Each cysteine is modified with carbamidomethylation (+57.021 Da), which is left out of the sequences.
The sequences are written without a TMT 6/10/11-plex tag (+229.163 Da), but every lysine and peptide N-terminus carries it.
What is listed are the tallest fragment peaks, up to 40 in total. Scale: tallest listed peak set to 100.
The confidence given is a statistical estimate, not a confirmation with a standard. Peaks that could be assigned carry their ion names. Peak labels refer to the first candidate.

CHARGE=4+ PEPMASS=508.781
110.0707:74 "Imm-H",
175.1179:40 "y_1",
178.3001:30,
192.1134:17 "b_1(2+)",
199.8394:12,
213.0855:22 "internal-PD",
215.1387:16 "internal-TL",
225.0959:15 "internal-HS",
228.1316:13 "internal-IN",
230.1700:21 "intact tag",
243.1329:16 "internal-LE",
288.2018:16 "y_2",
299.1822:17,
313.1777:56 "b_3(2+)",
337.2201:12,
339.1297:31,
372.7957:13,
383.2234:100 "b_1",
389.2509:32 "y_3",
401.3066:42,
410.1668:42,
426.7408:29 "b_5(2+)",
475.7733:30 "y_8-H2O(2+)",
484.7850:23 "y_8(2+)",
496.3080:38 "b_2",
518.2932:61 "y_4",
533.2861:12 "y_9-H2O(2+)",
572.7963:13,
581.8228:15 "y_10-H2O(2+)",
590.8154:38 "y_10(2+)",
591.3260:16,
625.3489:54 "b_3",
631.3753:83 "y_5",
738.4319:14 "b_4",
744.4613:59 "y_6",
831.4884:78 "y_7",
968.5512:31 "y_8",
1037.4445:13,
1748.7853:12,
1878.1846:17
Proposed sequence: H(+15.99)LEINPDHSIIETLR
Probability correct: 90%
Other candidates: n/a
Mods: oxidation on H1; Elemental formula: C86[13C]4H147N24[15N]O28; Theoretical neutral mass: 2031.0952 Da; Precursor neutral mass: 2031.095 Da; Stretches of unproven order: P6-D7

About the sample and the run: Organisms in this study: Homo sapiens and Mus musculus. Conditions of this sample: method: TMT isobaric labelling, high pH reversed-phase fractionation, nanoLC-MS/MS DDA; fraction: fraction 11. Enzymatic digestion was performed using trypsin. Fragmentation type: HCD.